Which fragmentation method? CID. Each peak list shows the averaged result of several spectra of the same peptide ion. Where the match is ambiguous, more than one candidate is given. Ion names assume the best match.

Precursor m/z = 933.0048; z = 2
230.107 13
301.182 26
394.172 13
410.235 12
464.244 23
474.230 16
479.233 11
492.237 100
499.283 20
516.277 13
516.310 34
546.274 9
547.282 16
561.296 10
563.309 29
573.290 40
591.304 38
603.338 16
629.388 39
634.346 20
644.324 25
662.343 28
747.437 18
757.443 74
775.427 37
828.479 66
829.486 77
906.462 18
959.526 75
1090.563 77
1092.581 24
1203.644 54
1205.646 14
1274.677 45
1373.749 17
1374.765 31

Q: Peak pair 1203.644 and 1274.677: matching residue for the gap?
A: A difference of 71.033 is observed; it matches alanine (A), residue mass 71.037.

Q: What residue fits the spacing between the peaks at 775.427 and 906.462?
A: The gap is 131.035, which matches methionine (M), residue mass 131.040.

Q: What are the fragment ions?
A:
  516.31 y4+
  629.39 y5+ +I
  757.44 y6+ +Q
  828.48 y7+ +A
  959.53 y8+ +M
  1090.56 y9+ +M
  1203.64 y10+ +L
  1274.68 y11+ +A
  1373.75 y12+ +V
  230.11 b3+ +TAG
  492.24 b5+ +VY
  591.30 b6+ +V
  662.34 b7+ +A
  775.43 b8+ +L
  906.46 b9+ +M
  499.28 y4-NH3+
  474.23 b5-H2O+
  573.29 b6-H2O+
  644.32 b7-H2O+
  464.24 a5+
  563.31 a6+
  634.35 a7+
  747.44 a8+

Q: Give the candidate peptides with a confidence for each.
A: TAGVYVALMMAQIEVLR
Probability correct: 0.99
Lower-ranked matches: -

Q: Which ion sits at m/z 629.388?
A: For m/z 629.388, the assignment is y5+: the last 5 residues (IEVLR), charge 1+.

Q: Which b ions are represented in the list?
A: b3, b5, b6, b7, b8 and b9.

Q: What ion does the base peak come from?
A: Ion: b5+. m/z: 492.237. Corresponds to the first 5 residues (TAGVY), charge 1+.

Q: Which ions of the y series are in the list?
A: y4, y5, y6, y7, y8, y9, y10, y11 and y12.